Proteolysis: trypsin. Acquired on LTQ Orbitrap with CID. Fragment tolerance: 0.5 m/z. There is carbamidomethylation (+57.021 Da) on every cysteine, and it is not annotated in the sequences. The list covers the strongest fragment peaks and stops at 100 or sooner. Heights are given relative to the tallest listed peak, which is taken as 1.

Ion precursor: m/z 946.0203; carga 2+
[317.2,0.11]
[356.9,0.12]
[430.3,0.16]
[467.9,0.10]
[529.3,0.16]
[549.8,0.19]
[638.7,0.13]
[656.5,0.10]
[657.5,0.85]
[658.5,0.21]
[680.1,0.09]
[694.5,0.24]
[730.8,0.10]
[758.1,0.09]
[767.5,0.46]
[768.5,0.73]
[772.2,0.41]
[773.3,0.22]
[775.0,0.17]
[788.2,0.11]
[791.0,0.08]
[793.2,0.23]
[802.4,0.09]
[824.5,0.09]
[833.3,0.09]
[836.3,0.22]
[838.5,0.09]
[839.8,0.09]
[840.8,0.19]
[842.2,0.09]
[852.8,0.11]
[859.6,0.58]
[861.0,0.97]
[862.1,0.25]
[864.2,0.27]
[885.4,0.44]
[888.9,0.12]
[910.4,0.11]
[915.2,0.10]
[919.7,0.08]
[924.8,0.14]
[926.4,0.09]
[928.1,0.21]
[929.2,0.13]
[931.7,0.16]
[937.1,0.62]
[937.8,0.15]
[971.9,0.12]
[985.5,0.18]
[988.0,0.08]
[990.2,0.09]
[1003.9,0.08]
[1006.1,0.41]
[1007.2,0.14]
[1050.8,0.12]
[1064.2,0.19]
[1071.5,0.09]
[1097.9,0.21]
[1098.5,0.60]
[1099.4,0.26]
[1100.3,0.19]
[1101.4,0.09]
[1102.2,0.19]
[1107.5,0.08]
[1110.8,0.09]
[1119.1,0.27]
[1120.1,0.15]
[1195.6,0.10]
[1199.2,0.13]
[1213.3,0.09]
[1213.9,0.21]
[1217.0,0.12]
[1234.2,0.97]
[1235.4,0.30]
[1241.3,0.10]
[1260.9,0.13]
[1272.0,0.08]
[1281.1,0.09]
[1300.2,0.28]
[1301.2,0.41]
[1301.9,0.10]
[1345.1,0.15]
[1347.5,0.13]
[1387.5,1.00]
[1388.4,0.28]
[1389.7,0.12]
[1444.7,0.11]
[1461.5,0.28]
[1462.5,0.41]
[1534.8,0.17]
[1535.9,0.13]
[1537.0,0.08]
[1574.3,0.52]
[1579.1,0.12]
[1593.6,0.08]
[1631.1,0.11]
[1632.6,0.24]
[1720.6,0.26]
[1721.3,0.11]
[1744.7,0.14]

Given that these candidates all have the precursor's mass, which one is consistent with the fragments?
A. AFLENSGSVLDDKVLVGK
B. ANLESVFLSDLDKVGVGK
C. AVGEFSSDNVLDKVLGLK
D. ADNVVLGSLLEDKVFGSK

The answer is AVGEFSSDNVLDKVLGLK, option C.

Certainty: almost certain
Fragment ions:
y13: 1387.5
y16(2+): 861.0
b12: 1234.2
y6: 657.5
p-H2O(2+): 937.1
y10: 1098.5
y14(2+): 767.5
y8: 885.4
b10: 1006.1
y7: 772.2
b12 iso1: 1235.4
y13 iso1: 1388.4
b14: 1461.5
y10 iso1: 1099.4
y16: 1720.6
b8: 793.2
y7 iso1: 773.3
y6 iso1: 658.5
y10(2+): 549.8
b11-NH3: 1102.2
y14: 1534.8
b8-H2O: 775.0
y4: 430.3
y5: 529.3
b10 iso1: 1007.2
b17: 1744.7
y14 iso1: 1535.9
b4: 356.9
y17(2+): 910.4
y3: 317.2